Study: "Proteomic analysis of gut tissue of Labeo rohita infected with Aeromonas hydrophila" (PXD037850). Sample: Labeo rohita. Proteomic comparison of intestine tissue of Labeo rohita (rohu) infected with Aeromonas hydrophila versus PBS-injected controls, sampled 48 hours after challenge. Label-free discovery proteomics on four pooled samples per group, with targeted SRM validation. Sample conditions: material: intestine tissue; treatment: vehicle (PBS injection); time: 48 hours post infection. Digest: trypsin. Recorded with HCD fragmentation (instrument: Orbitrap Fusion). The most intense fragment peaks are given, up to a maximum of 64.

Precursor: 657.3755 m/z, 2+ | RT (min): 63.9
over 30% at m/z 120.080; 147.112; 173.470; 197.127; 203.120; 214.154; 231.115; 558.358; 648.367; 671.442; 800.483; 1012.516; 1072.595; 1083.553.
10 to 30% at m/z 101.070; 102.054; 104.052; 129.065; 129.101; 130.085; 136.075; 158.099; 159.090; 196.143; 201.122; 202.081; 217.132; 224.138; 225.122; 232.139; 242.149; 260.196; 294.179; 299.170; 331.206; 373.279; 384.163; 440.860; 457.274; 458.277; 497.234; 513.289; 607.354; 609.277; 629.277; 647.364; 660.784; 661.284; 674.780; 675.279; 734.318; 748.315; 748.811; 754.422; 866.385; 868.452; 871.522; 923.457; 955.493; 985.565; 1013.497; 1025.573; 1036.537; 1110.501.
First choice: QLSNAELGQLIK
Certainty: 0.99
Calculated monoisotopic mass: 1312.7351 Da
Precursor error: +1.1 ppm
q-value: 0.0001
Interpreted peaks:
1072.595 y10
214.154 a2
648.367 prec-H2O^2+
558.358 y5
671.442 y6
147.112 y1
800.483 y7
871.522 y8
497.234 b5-NH3
129.101 y1-H2O
242.149 b2
923.457 b9-H2O
130.085 y1-NH3
260.196 y2
225.122 b2-NH3
299.170 internal-LGQ
985.565 y9
101.070 a1
1036.537 b10-H2O
224.138 b2-H2O
102.054 Imm-E
373.279 y3
Likely also present: MVAGSNFYIVGR (2+), giving b2 231.115, y2 232.139, y3 331.206, y5 607.354, y6 754.422, y8 955.493, y9 1012.516, y10 1083.553